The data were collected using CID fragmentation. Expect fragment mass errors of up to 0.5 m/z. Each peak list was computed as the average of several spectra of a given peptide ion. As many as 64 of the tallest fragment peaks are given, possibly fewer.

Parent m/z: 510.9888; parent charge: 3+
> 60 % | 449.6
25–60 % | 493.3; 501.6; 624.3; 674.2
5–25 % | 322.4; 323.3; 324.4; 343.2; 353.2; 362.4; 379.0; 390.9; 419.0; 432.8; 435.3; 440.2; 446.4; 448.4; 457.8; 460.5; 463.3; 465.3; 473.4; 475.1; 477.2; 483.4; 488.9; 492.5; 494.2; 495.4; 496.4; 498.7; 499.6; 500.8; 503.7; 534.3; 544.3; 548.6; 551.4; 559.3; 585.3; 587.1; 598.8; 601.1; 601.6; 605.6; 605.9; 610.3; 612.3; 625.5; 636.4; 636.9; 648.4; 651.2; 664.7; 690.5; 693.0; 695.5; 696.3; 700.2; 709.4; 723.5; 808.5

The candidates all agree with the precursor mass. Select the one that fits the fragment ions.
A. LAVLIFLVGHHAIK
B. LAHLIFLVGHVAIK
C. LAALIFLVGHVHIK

Pick B, LAHLIFLVGHVAIK. Counting the matched b and y ions gives 7 for A, 17 for B and 6 for C.

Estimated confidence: near certain, 99%
Peak annotations: 624.3 [y6] | 723.5 [y7] | 362.4 [y7++] | 492.5 [y9++] | 605.6 [y11++] | 674.2 [y12++] | 449.6 [y12+++] | 709.4 [y13++] | 435.3 [b4] | 695.5 [b6] | 808.5 [b7] | 551.4 [b10++] | 601.1 [b11++] | 636.4 [b12++] | 693.0 [b13++]